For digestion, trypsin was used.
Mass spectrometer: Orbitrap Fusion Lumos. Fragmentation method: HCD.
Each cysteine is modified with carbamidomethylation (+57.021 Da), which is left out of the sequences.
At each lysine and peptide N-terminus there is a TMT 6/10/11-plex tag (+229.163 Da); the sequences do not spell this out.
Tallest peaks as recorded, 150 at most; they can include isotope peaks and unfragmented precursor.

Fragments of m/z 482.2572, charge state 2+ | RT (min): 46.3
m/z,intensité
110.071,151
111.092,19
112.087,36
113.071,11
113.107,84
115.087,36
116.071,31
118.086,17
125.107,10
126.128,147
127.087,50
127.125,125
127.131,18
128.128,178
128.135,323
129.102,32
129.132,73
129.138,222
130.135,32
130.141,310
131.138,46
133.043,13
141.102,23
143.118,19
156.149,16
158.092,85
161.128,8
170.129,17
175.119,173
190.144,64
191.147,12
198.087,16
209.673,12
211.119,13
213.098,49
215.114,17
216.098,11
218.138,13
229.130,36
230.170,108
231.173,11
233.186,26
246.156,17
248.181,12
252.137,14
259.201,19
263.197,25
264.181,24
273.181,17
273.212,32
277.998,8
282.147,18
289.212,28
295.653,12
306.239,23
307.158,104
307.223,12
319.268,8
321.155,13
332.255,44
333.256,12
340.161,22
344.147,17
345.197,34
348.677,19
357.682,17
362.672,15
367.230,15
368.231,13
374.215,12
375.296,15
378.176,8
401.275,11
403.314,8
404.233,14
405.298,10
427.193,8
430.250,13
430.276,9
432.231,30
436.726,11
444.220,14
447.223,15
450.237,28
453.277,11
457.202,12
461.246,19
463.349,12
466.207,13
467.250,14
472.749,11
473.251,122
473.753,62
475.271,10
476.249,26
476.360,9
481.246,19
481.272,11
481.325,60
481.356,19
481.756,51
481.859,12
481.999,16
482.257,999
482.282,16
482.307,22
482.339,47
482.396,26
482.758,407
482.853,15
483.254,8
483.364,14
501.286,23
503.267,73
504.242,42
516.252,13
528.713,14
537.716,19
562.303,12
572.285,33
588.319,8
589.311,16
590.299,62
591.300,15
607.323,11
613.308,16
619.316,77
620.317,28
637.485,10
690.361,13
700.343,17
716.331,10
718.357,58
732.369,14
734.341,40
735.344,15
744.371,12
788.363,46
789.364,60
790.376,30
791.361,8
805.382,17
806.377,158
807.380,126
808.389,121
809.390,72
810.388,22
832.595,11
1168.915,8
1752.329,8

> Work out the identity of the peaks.
175.119,y1 +R
246.156,y2 +A
374.215,y3 +Q
461.246,y4 +S
619.316,y6 +SA
345.197,b1 +D
432.231,b2 +S
503.267,b3 +A
590.299,b4 +S
718.357,b5 +Q
158.092,y1-17
229.130,y2-17
444.220,y4-17
572.285,b4-18
700.343,b5-18
404.233,a2
475.271,a3
562.303,a4
690.361,a5
473.251,precursor-18^2
482.257,precursor^2
112.087,immonium R-17
230.170,intact tag
126.128,reporter
127.125,reporter
127.131,reporter
128.128,reporter
128.135,reporter
129.132,reporter
129.138,reporter
130.135,reporter
130.141,reporter
131.138,reporter
231.173,intact tag 13C
473.753,precursor-18^2 13C
591.300,b4 13C
620.317,y6 13C

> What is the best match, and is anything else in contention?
{"DSASQAR": "99%"}

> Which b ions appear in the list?
b1, b2, b3, b4 and b5.

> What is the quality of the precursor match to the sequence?
Error +1.5 ppm vs. calculated m/z 482.2565.

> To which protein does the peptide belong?
Ester cyclase (Synpcc7942_0524, Q31QW3), residues 122 to 128 (not unique: other genes encoding it, 1).

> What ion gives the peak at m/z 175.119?
Peak at m/z 175.119, assigned y1: the last residue (R), charge 1+.